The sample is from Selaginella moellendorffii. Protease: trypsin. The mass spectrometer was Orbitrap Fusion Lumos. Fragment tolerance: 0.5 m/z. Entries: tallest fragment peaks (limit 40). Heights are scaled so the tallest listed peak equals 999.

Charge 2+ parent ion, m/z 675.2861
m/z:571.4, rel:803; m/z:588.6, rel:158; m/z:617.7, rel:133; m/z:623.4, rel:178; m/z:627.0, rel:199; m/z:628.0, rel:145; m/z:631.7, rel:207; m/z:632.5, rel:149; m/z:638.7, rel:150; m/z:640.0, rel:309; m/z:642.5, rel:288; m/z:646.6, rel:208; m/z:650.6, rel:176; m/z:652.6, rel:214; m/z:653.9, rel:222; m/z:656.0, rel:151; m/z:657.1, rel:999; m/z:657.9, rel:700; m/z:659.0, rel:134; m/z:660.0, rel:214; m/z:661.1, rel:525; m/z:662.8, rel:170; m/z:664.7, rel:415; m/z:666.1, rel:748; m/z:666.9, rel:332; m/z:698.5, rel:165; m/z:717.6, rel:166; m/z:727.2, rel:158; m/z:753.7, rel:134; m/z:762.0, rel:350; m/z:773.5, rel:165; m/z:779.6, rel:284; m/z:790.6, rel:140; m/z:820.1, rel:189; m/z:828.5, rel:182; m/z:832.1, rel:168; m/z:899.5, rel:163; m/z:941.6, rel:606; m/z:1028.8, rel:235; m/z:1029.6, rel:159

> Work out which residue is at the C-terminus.
Arginine, R.

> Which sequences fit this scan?
SSM[Oxidation]SPASDPSPDR - firm, 99%

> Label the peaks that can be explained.
y5 (571.4), y11++ (588.6), b7 (664.7), parent-H2O++ (666.1), y7 (773.5), b8 (779.6), y9 (941.6), y10 (1028.8), y10 M+1 (1029.6)

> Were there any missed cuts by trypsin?
None present.

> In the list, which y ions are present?
y5, y7, y9, y10 and y11.

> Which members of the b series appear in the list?
b7 and b8.